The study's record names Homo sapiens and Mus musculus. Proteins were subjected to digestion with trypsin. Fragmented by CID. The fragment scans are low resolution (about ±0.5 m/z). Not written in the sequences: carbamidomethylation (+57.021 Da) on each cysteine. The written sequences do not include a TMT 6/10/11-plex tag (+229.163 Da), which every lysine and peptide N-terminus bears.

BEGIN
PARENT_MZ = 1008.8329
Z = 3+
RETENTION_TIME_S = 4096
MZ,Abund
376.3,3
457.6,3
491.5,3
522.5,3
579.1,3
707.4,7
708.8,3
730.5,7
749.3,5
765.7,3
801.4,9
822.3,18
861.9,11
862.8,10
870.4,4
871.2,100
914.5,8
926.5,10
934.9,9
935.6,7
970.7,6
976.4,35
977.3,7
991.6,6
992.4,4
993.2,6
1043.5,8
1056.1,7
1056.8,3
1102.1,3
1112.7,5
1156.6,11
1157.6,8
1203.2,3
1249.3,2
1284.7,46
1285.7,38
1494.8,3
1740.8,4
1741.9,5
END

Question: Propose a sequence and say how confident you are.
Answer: TQDGVALEIQPLNS(ph)QEGLDSEDK
Reliability: fairly high

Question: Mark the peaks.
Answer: y1 376.3; y4 707.4; y7 992.4; y10²⁺ 708.8; y11²⁺ 765.7; y13 1740.8; y13²⁺ 871.2; y14²⁺ 934.9; y15²⁺ 991.6; y16²⁺ 1056.1; y17²⁺ 1112.7; b5 730.5; b6 801.4; b7 914.5; b8 1043.5; b9 1156.6; b10 1284.7; b12 1494.8; b18²⁺ 1102.1; b20²⁺ 1203.2; y13-H2O²⁺ 861.9; y5 or y12²⁺ 822.3; parent-H3PO4³⁺ 976.4; b9+i 1157.6; b10+i 1285.7; y13+i 1741.9

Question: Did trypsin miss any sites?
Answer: Zero missed sites.

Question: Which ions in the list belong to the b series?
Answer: b5, b6, b7, b8, b9, b10, b12, b18 and b20.

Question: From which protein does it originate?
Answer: Plasma membrane calcium-transporting ATPase 4 (Atp2b4, Q6Q477, Mus musculus), residues 316 to 338.

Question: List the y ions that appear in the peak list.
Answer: y1, y4, y7, y10, y11, y13, y14, y15, y16 and y17.